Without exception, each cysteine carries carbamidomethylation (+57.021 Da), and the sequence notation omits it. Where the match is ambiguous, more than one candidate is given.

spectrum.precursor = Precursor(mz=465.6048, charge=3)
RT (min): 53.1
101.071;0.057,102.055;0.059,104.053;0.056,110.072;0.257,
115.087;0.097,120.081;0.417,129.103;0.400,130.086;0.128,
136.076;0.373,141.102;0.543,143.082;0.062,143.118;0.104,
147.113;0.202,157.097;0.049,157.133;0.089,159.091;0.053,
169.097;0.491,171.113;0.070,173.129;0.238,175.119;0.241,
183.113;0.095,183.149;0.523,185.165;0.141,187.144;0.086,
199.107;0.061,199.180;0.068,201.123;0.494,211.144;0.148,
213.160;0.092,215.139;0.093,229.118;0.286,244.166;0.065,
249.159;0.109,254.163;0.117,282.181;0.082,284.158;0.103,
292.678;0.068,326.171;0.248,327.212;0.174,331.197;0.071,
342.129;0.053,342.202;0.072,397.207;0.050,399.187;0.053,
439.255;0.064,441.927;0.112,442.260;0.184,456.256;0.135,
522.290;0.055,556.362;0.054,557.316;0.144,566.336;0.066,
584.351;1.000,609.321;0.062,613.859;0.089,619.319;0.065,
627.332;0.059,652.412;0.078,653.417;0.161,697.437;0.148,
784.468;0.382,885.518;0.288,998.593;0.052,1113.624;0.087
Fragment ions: 147.113 [y1 +K], 331.197 [y3 +PS], 584.351 [y5 +PR], 292.678 [y5^2], 697.437 [y6 +L], 784.468 [y7 +S], 885.518 [y8 +T], 998.593 [y9 +L], 1113.624 [y10 +D], 557.316 [y10^2], 613.859 [y11^2 +L], 441.927 [y12^3 +P], 169.097 [b2 +AP], 282.181 [b3 +L], 397.207 [b4 +D], 129.103 [y1-H2O], 130.086 [y1-NH3], 157.097 [y3-H2O^2], 566.336 [y5-H2O], 141.102 [a2], 326.171 [int PLD], 342.202 [int LDL], 439.255 [int PLDL], 627.332 [int PLDLTS]
Putative IDs:
#1 APLDLTSLPRPSK 99%
Modifications: none
Mass error: -0.2 ppm
Bonds covered: 10 of 12
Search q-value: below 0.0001
Precursor neutral mass: 1393.793 Da

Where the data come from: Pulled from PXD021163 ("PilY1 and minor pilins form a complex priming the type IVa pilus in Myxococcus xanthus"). Derived from Myxococcus xanthus DK 1622. Experimental condition: strain: DK1622 derivative. Digestion protease: trypsin. Instrument | Q Exactive.